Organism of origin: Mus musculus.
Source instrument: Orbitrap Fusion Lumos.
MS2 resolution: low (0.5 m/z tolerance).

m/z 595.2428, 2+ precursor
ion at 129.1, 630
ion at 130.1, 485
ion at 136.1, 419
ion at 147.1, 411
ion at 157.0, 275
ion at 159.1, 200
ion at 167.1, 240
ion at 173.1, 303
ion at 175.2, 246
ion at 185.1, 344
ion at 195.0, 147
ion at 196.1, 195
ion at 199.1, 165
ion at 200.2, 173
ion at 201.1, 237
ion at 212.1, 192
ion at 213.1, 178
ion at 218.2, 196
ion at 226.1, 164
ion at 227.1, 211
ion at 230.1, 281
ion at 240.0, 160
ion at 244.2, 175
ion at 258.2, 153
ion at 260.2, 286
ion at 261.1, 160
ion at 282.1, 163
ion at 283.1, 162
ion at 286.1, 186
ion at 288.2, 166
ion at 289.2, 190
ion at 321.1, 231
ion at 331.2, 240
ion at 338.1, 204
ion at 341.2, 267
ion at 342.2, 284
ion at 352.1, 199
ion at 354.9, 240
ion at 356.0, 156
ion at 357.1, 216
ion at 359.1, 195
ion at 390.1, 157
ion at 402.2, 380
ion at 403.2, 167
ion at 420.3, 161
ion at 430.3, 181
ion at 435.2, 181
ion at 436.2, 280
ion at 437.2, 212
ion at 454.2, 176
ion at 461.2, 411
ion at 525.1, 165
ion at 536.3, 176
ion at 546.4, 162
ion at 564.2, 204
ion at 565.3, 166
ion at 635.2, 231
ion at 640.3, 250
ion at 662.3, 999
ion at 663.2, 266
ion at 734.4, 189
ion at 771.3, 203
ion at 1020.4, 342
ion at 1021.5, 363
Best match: VS(ph)GGFPEDSSK
Confidence: 99%
Close rivals: none found
PTMs: phosphorylation on S2
Molecular formula: C47H73N12O22P
From protein: Syntaxin-7 (Stx7, O70439)
Species: Mus musculus
Neutral mass: 1188.471 Da
Identified fragments: 147.1 is y1, 321.1 is y3, 436.2 is y4, 662.3 is y6, 129.1 is y1-H2O, 226.1 is b3-H3PO4, 430.3 is b5-H3PO4, 771.3 is b8-H3PO4, 663.2 is y6 iso1